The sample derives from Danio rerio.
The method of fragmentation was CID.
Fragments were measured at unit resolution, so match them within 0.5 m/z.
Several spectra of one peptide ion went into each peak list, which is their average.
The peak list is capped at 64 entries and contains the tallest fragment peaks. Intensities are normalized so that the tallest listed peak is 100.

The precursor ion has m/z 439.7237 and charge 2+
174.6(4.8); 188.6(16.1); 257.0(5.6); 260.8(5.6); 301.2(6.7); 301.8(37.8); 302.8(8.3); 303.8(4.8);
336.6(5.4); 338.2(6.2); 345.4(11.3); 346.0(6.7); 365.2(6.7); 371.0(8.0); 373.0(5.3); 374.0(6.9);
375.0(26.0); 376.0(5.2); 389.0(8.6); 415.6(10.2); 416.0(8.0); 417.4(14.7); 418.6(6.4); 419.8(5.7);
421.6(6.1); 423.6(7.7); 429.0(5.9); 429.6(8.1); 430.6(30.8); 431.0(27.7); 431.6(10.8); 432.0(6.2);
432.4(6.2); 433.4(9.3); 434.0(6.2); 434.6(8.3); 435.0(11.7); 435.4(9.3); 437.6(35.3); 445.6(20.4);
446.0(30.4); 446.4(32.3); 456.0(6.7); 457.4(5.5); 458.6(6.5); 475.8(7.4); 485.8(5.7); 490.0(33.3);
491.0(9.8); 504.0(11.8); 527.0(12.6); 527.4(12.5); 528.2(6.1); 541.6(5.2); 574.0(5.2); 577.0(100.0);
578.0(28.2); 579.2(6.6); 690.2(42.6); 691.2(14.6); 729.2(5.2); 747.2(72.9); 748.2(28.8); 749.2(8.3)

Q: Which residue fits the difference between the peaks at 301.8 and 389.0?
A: The distance between the peaks is 87.2, which fits the residue mass of serine (S), 87.0.

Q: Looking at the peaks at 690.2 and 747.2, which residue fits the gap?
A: Peak-to-peak difference 57.0; matches glycine (G), residue mass 57.0.

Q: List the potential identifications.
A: MGLSDSIR - probable, 95%

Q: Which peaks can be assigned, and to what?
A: 301.8 [b3]; 345.4 [y6++]; 371.0 [b4-H2O]; 374.0 [y7++]; 375.0 [y3]; 376.0 [y3 isotope]; 389.0 [b4]; 430.6 [parent-H2O++]; 490.0 [y4]; 491.0 [y4 isotope]; 504.0 [b5]; 577.0 [y5]; 578.0 [y5 isotope]; 690.2 [y6]; 691.2 [y6 isotope]; 729.2 [y7-H2O]; 747.2 [y7]; 748.2 [y7 isotope]

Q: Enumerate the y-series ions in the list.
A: y3, y4, y5, y6 and y7.

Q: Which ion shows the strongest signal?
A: The peak at m/z 577.0 comes from y5, that is, the last 5 residues (SDSIR), charge 1+.

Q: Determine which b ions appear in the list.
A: b3, b4 and b5.